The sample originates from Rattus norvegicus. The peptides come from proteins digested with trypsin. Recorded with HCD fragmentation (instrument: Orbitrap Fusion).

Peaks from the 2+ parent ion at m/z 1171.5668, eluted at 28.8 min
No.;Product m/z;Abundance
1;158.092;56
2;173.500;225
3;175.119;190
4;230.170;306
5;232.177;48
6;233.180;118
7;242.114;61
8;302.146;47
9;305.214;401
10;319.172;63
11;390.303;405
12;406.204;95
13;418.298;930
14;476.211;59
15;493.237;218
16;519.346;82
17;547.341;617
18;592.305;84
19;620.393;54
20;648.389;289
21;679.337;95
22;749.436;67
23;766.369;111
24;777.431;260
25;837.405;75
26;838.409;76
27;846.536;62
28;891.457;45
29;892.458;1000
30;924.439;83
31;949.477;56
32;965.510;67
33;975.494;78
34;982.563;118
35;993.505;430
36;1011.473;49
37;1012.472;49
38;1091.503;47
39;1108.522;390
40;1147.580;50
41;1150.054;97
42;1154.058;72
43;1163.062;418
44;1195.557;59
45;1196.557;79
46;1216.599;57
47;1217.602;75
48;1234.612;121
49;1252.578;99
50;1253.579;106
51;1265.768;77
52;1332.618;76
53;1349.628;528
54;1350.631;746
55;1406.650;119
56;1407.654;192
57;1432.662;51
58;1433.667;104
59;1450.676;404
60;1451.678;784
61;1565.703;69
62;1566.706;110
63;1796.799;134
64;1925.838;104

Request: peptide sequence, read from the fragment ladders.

For precursor m/z 1171.5668 and charge 2+: neutral mass 2341.119 Da.

y ladder, starting at 19.018 for water plus a proton, read from the C-terminus:
y1 175.119: +156.101 = R
y3 319.172: +144.053 = maybe G + S; order not shown
y4 406.204: +87.032 = S
y5 493.237: +87.033 = S
y6 592.305: +99.068 = V
y7 679.337: +87.032 = S
y8 766.369: +87.032 = S
y9 837.405: +71.036 = A
y10 924.439: +87.034 = S
y11 1011.473: +87.034 = S
y12 1108.522: +97.049 = P
y13 1195.557: +87.035 = S
y14 1252.578: +57.021 = G
y15 1349.628: +97.050 = P
y16 1450.676: +101.048 = T
y17 1565.703: +115.027 = D
Between the last y ion and the whole peptide (MH+): 776.42 = residues not identified by this step

b ions read from the N-terminal end; the starting point is a proton (1.007):
b1 418.298: +417.291 = L/I with the terminal +304.21
b2 547.341: +129.043 = E
b3 648.389: +101.048 = T
b4 777.431: +129.042 = E
b5 892.458: +115.027 = D
b6 993.505: +101.047 = T
b8 1147.580: +154.075 = maybe G + P; order not shown
b9 1234.612: +87.032 = S

From these steps alone: (+304.21)-LETEDTPGSPSSASSVSS[144.053 Da]R. Any L could be I.

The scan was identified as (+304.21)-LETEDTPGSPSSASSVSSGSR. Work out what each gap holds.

Gap 144.053 -> GS (144.053)
Its calculated mass is 2341.121 Da, and the precursor gives 2341.119.

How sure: high
Fragment annotation: 158.092 (y1-NH3), 175.119 (y1), 242.114 (int PGS), 302.146 (y3-NH3), 305.214 (whole tag), 319.172 (y3), 390.303 (a1), 406.204 (y4), 418.298 (b1), 476.211 (y5-NH3), 493.237 (y5), 519.346 (a2), 547.341 (b2), 592.305 (y6), 620.393 (a3), 648.389 (b3), 679.337 (y7), 749.436 (a4), 766.369 (y8), 777.431 (b4), 837.405 (y9), 838.409 (y9+i), 892.458 (b5), 924.439 (y10), 965.510 (a6), 975.494 (b6-H2O), 993.505 (b6), 1011.473 (y11), 1012.472 (y11+i), 1091.503 (y12-NH3), 1108.522 (y12), 1147.580 (b8), 1163.062 (prec-NH3^2), 1195.557 (y13), 1196.557 (y13+i), 1216.599 (b9-H2O), 1217.602 (b9-H2O+i), 1234.612 (b9), 1252.578 (y14), 1253.579 (y14+i), 1349.628 (y15), 1350.631 (y15+i), 1432.662 (y16-H2O), 1450.676 (y16), 1565.703 (y17), 1566.706 (y17+i)